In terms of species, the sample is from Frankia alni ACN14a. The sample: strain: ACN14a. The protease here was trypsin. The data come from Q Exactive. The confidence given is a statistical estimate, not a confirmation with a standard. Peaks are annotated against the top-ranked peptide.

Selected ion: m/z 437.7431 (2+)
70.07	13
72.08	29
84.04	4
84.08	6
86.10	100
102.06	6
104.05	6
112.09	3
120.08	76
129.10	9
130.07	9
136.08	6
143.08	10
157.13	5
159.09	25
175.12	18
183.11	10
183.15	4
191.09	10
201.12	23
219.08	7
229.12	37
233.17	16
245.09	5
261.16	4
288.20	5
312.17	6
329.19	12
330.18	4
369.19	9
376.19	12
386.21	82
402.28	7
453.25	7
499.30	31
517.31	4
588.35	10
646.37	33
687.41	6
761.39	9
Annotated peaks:
m/z 70.07: immonium P
m/z 86.10: immonium L/I
m/z 112.09: immonium R-NH3
m/z 120.08: immonium F
m/z 175.12: y1
m/z 201.12: a2
m/z 229.12: b2
m/z 233.17: FL-CO internal
m/z 261.16: FL internal
m/z 312.17: y3-NH3
m/z 329.19: y3
m/z 369.19: y4-NH3
m/z 376.19: b3
m/z 386.21: y4
m/z 499.30: y5
m/z 646.37: y6
m/z 761.39: y7
Sequence: IDFLGPGR
Certainty: 99%
Theoretical neutral mass: 873.4709 Da
Mass error: +0.9 ppm
Share of listed intensity explained: 71%
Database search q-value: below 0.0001
Measured neutral mass: 873.472 Da
Stretches of unproven order: P6-G7